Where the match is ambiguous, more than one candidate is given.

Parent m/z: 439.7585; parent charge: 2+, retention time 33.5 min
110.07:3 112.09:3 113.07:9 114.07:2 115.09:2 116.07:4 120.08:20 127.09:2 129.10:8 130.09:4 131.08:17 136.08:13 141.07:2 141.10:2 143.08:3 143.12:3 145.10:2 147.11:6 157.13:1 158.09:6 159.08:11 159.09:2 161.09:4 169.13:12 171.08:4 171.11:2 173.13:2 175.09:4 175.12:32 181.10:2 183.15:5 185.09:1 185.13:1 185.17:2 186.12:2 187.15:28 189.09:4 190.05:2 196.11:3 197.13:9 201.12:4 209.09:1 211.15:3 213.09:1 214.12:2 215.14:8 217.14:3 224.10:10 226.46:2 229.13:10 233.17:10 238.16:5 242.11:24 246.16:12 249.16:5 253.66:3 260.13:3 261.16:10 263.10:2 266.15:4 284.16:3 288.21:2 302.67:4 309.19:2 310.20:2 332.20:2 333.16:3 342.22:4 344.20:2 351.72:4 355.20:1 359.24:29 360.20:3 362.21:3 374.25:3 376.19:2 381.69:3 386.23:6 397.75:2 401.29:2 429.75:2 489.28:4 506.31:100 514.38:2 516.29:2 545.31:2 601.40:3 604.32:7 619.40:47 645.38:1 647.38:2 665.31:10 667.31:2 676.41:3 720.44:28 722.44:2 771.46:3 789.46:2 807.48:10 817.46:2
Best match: ASTLFLAR
Assignment confidence: 99%
Alternatives: n/a
Precursor error: +0.3 ppm | Share of listed intensity explained: 67% | Backbone bonds with an ion: 7 of 7 | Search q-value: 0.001 | Observed mass: 877.502 Da
Peak identities:
ion	m/z
y4	506.31
y5	619.40
y1	175.12
y3	359.24
y6	720.44
internal TL-CO	187.15
b3-H2O	242.11
F immonium	120.08
a2	131.08
y2	246.16
b2	159.08
internal LF	261.16
y2-NH3	229.13
y7	807.48
internal LF-CO	233.17
internal TL-H2O	197.13
internal TL	215.14
y1-NH3	158.09
y3-NH3	342.22
y6-H2O^2+	351.72
internal ST-CO	161.09
y4-NH3	489.28
internal ST-H2O	171.08
internal ST	189.09
b3	260.13
internal TLF	362.21
y4^2+	253.66
R-NH3 immonium	112.09
internal LFL	374.25
internal FLA	332.20
b2-H2O	141.07
y5^2+	310.20
internal LA	185.13
b4-H2O	355.20
internal LA-CO	157.13

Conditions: Enzymatic digestion was performed using trypsin. For these spectra the fragmentation method was HCD.